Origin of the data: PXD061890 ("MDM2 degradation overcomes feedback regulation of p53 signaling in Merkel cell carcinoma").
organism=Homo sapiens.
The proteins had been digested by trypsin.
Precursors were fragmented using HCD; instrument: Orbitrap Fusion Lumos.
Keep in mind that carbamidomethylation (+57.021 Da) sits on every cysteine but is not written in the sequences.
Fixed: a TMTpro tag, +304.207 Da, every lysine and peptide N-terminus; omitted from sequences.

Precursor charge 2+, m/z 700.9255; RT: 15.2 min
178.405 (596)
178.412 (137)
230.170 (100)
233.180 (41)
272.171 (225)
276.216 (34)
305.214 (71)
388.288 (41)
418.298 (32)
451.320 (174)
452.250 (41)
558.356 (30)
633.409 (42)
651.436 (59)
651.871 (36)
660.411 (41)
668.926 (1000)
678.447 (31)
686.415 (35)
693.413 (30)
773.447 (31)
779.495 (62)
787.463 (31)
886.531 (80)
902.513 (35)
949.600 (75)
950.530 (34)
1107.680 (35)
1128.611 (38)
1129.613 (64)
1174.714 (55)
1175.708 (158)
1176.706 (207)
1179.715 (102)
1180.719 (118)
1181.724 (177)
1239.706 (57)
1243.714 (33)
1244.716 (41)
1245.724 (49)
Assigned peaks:
y1 451.320
y3 678.447
y4 779.495
y6 949.600
b1 452.250
b6 950.530
b3-CH4SO 558.356
b5-CH4SO 773.447
b6-CH4SO 886.531
precursor-CH4SO^2 668.926
intact tag 305.214
Assignment: M[Oxidation]AVTNLK
Assignment confidence: very weak
Other candidates: M[Oxidation]AVQISK (very weak)